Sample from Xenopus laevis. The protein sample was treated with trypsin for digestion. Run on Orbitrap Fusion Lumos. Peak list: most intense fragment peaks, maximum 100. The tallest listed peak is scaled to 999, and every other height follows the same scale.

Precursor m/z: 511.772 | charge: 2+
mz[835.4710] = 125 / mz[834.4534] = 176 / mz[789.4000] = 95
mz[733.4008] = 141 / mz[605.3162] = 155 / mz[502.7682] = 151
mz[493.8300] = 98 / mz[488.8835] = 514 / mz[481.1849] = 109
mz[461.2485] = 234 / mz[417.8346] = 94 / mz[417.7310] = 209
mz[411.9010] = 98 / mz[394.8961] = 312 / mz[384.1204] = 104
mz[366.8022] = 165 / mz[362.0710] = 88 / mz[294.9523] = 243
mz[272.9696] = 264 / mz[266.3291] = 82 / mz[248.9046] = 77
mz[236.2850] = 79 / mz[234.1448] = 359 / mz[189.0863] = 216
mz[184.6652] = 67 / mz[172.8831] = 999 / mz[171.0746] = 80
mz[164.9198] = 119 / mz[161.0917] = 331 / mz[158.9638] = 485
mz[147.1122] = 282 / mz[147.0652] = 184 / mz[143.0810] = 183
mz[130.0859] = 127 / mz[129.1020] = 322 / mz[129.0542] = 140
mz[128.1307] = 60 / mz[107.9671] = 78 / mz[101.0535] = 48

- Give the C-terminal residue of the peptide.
  K, that is, lysine.

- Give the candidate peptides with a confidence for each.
  TSTKEELSK, 0.99

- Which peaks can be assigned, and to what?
  129.1020  y1-H2O
130.0859  y1-NH3
147.1122  y1
161.0917  a2
171.0746  b2-H2O
189.0863  b2
234.1448  y2
417.7310  y7^2
461.2485  y8^2
502.7682  prec-H2O^2
605.3162  y5
733.4008  y6
789.4000  b7
834.4534  y7